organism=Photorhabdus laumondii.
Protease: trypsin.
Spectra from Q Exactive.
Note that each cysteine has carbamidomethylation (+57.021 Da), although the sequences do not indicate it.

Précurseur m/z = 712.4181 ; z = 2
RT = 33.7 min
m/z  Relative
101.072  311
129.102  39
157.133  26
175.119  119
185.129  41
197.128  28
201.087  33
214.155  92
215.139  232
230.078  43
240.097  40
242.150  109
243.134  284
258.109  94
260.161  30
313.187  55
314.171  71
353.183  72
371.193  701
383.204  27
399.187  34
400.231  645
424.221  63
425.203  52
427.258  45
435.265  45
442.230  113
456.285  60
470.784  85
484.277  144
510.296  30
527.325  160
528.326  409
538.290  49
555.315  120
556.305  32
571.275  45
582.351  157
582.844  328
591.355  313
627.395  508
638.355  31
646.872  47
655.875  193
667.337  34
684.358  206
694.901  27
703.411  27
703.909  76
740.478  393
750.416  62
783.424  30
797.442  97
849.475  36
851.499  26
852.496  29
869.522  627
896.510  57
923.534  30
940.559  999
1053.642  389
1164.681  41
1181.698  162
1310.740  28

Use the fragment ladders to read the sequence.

Neutral mass 1422.822 Da (precursor m/z 712.4181, 2+).

Start at 19.018 (water plus a proton) and follow the y series from the C-terminus:
y1 175.119: +156.101 = R
y3 400.231: +225.112 = possibly P + Q (order not shown)
y4 528.326: +128.095 = K
y5 627.395: +99.069 = V
y6 740.478: +113.083 = L/I
y7 869.522: +129.044 = E
y8 940.559: +71.037 = A
y9 1053.642: +113.083 = L/I
y10 1181.698: +128.056 = Q
y11 1310.740: +129.042 = E
Difference between MH+ and the last y ion: 113.09 = L/I

The b-ion series, read from the N-terminus, with a start of 1.007 (one proton):
b2 243.134: +242.127 = possibly E + L/I, or K + N (order not shown)
b3 371.193: +128.059 = Q
b4 484.277: +113.084 = L/I
b5 555.315: +71.038 = A
b6 684.358: +129.043 = E
b7 797.442: +113.084 = L/I
b8 896.510: +99.068 = V

Result: LEQLAELVK(225.112 Da)R, incomplete where a mass is shown. L is written for L/I.

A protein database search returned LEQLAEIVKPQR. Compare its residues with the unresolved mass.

225.112 Da is PQ, whose residues add up to 225.111.
Peptide mass: 1422.819 Da (calculated).

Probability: 0.99
Peak labels: 940.559 is y8 | 371.193 is b3 | 400.231 is y3 | 869.522 is y7 | 627.395 is y5 | 528.326 is y4 | 740.478 is y6 | 1053.642 is y9 | 582.844 is y10-NH3²⁺ | 591.355 is y10²⁺ | 101.072 is immonium Q | 243.134 is b2 | 215.139 is a2 | 684.358 is b6 | 655.875 is y11²⁺ | 1181.698 is y10 | 527.325 is y9²⁺ | 582.351 is y10-H2O²⁺ | 484.277 is b4 | 555.315 is b5 | 175.119 is y1 | 442.230 is int(EQLA) | 242.150 is int(QL) | 797.442 is b7 | 258.109 is int(EQ) | 214.155 is int(QL-CO) | 470.784 is y8²⁺ | 703.909 is p-NH3²⁺ | 353.183 is b3-H2O | 314.171 is int(LAE) | 456.285 is a4 | 896.510 is b8 | 313.187 is int(QLA) | 538.290 is b5-NH3 | 646.872 is y11-H2O²⁺ | 427.258 is int(LAEI) | 435.265 is y7²⁺ | 185.129 is int(LA) | 1164.681 is y10-NH3 | 240.097 is int(EQ-H2O) | 667.337 is b6-NH3 | 201.087 is int(AE) | 923.534 is y8-NH3 | 852.496 is y7-NH3 | 1310.740 is y11 | 383.204 is y3-NH3 | 703.411 is p-H2O²⁺ | 157.133 is int(LA-CO)